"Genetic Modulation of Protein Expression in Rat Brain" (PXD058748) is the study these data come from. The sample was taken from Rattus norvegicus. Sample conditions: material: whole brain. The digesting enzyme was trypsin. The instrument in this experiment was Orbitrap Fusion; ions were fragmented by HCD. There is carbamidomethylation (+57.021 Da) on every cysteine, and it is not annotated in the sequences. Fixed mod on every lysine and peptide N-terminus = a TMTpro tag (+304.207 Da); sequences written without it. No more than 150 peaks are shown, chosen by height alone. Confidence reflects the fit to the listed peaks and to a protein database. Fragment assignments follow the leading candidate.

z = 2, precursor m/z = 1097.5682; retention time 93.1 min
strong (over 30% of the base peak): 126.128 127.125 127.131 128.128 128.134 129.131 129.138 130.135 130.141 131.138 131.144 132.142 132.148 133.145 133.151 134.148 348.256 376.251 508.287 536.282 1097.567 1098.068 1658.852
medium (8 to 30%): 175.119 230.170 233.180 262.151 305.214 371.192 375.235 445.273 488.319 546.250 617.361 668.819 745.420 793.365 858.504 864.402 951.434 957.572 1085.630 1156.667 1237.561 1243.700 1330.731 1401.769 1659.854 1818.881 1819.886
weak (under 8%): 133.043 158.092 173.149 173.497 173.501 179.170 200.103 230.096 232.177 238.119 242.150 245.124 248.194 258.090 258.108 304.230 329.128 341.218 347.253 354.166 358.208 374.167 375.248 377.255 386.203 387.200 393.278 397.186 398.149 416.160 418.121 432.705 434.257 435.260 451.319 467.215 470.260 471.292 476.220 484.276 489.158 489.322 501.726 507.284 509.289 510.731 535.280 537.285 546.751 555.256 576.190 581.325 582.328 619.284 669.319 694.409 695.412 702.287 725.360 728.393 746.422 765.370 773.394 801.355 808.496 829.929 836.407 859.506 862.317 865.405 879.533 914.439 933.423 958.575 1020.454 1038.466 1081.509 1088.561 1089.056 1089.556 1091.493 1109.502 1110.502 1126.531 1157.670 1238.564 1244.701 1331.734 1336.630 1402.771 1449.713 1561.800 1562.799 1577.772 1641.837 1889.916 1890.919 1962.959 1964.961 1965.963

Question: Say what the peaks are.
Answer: 376.25 = b1; 1097.57 = precursor^2+; 128.13 = reporter ion; 130.14 = reporter ion; 127.13 = reporter ion; 536.28 = b2; 126.13 = reporter ion; 129.13 = reporter ion; 132.15 = reporter ion; 134.15 = reporter ion; 128.13 = reporter ion; 131.14 = reporter ion; 129.14 = reporter ion; 127.13 = reporter ion; 130.14 = reporter ion; 131.14 = reporter ion; 133.15 = reporter ion; 1098.07 = precursor^2+ M+1; 133.15 = reporter ion; 132.14 = reporter ion; 1658.85 = y15; 508.29 = a2; 348.26 = a1; 305.21 = tag ion; 488.32 = y4; 175.12 = y1; 1659.85 = y15 M+1; 1330.73 = y12; 858.50 = y7; 1818.88 = y16; 864.40 = b5; 262.15 = y2; 793.37 = b4; 1401.77 = y13; 745.42 = y6; 1243.70 = y11; 1156.67 = y10; 617.36 = y5; 1085.63 = y9; 371.19 = int LQE; 1819.89 = y16 M+1; 375.24 = y3; 957.57 = y8; 1237.56 = b9; 951.43 = b6; 1331.73 = y12 M+1; 258.09 = int CP; 1336.63 = b10; 1109.50 = b8; 245.12 = y2-NH3; 329.13 = int PCA; 258.11 = int QE; 418.12 = int CPC; 1038.47 = b7; 242.15 = int LQ; 1561.80 = y14; 765.37 = a4; 1088.56 = precursor-H2O^2+; 358.21 = y3-NH3; 416.16 = int PCAS; 537.29 = b2 M+1; 377.26 = b1 M+1; 489.16 = int CPCA; 836.41 = a5; 1089.06 = precursor-H2O^2+ M+1; 1402.77 = y13 M+1; 158.09 = y1-NH3; 1449.71 = b11; 484.28 = int LQEL; 1244.70 = y11 M+1; 958.58 = y8 M+1; 859.51 = y7 M+1; 471.29 = y4-NH3; 1091.49 = b8-H2O; 1157.67 = y10 M+1; 1641.84 = y15-NH3; 341.22 = int QVL; 1562.80 = y14 M+1; 1020.45 = b7-H2O; 230.10 = int CP-CO; 1089.56 = precursor-H2O^2+ M+2; 374.17 = int SSAQ; 509.29 = a2 M+1; 728.39 = y6-NH3; 746.42 = y6 M+1; 200.10 = int AQ; 133.04 = imm(C(cam)); 489.32 = y4 M+1; 1081.51 = a8; 829.93 = y15^2+; 1238.56 = b9 M+1; 386.20 = int SAQV; 1577.77 = b12; 470.26 = int VLQE; 865.41 = b5 M+1; 1110.50 = b8 M+1; 933.42 = b6-H2O

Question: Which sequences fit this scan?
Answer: ACPCASSAQVLQELLSR, secure, 99%